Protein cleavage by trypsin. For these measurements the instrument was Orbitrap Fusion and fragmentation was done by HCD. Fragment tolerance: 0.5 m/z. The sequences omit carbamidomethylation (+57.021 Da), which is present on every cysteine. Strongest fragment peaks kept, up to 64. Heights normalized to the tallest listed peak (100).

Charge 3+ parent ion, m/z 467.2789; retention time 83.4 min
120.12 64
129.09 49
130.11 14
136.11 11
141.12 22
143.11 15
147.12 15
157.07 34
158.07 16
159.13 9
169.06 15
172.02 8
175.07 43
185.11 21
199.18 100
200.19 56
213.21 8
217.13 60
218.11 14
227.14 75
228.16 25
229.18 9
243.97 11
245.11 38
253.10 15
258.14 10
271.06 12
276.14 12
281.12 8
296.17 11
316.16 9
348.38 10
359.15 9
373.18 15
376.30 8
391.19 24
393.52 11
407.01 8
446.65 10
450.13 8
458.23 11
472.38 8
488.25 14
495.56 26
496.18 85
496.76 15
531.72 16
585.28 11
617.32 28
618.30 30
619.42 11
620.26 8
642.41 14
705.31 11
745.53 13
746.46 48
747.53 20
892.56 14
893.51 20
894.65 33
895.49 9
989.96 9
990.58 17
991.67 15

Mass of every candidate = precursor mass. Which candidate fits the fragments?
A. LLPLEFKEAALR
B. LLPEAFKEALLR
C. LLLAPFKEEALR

C
Matched b and y ions: 3 for A, 3 for B and 12 for C.

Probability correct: 99%
Labelled peaks: [(175.07, "y1"), (359.15, "y3"), (488.25, "y4"), (617.32, "y5"), (745.53, "y6"), (373.18, "y6 2+"), (892.56, "y7"), (446.65, "y7 2+"), (495.56, "y8 2+"), (227.14, "b2"), (157.07, "y1-H2O"), (199.18, "a2"), (120.12, "imm(F)")]